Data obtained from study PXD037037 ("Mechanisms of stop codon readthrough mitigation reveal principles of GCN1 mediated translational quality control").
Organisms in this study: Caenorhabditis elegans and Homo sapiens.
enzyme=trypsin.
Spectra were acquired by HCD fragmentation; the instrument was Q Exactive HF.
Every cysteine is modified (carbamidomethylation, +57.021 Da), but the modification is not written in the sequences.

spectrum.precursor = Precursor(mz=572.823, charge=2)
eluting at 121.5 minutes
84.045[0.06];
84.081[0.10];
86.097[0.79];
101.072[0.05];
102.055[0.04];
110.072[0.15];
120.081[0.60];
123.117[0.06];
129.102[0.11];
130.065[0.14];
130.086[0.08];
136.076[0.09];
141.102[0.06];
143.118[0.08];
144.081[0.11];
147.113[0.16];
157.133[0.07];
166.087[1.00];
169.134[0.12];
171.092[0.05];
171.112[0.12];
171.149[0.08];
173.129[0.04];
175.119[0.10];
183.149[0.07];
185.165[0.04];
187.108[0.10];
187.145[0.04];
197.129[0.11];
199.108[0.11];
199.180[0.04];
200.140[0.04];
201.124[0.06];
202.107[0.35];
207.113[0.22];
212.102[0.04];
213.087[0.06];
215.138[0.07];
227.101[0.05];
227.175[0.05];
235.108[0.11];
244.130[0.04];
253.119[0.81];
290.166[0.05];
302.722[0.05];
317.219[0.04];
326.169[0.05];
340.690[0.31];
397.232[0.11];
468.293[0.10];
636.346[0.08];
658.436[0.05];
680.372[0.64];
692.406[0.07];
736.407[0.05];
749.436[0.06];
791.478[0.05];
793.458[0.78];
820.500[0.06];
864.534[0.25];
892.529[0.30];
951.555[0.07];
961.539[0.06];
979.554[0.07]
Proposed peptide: TPIRPDLVSF - 99%
PTMs: none | Molecular formula: C53H85N13O15 | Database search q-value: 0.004 | Protein match: Large ribosomal subunit protein uL4 (rpl-4, O02056) | Residues: 29-38 | Species: Caenorhabditis elegans | Peptide ends: one end was not made by the enzyme | Residues whose order the peaks leave open: T1-P2, I3-R4, P5-D6
Fragment assignments:
- 86.097: imm(L/I)
- 120.081: imm(F)
- 166.087: y1+
- 171.112: a2+
- 187.108: internal VS
- 199.108: b2+
- 213.087: internal PD
- 235.108: y2-H2O+
- 253.119: y2+
- 326.169: internal PDL
- 340.690: b6++
- 397.232: b7++
- 468.293: b4+
- 680.372: b6+
- 692.406: internal PIRPDL
- 793.458: b7+
- 864.534: a8+
- 892.529: b8+
- 961.539: b9-H2O+
- 979.554: b9+